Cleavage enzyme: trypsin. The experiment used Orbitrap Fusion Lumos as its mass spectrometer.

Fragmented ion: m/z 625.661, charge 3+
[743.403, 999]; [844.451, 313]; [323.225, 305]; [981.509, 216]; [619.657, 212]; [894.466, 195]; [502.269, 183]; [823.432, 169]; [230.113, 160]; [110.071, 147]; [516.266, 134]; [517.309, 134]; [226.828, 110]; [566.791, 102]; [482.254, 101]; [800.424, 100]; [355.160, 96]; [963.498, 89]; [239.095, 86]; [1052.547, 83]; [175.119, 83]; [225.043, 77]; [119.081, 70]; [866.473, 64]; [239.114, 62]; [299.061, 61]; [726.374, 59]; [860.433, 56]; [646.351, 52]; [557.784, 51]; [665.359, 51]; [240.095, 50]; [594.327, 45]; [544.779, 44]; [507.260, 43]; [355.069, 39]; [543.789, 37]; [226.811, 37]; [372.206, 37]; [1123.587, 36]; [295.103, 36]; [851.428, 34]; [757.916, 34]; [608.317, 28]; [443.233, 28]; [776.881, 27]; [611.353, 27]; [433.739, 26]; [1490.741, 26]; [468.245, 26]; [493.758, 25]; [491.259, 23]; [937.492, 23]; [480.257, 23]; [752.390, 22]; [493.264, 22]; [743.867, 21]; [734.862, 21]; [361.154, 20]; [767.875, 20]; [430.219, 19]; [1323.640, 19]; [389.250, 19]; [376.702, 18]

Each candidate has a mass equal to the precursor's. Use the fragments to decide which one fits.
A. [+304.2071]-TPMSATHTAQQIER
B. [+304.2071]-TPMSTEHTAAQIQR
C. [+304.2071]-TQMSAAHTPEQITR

C: [+304.2071]-TQMSAAHTPEQITR. Matches (b and y ions) = 1 for A, 2 for B and 18 for C.

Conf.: near certain, 99%
Identified fragments: {"y1 +R": 175.12, "y3 +IT": 389.25, "y4 +Q": 517.31, "y5 +E": 646.35, "y6 +P": 743.40, "y6++": 372.21, "y7 +T": 844.45, "y8 +H": 981.51, "y8++": 491.26, "y9 +A": 1052.55, "y10 +A": 1123.59, "b3 +[+304.2071]-TQM": 665.36, "b4 +S": 752.39, "b5 +A": 823.43, "b6 +A": 894.47, "b7++ +H": 516.27, "b8++ +T": 566.79, "b11++ +PEQ": 743.87, "y6-NH3": 726.37, "y8-H2O": 963.50, "y8-H2O++": 482.25, "y12-H2O": 1323.64, "b7-H2O++": 507.26, "b8-H2O++": 557.78, "b11-H2O++": 734.86, "a6": 866.47, "precursor-H2O+++": 619.66, "SAA internal": 230.11, "HT internal": 239.11, "PEQ internal": 355.16, "MSAA internal": 361.15, "PEQI internal": 468.25, "imm. H": 110.07}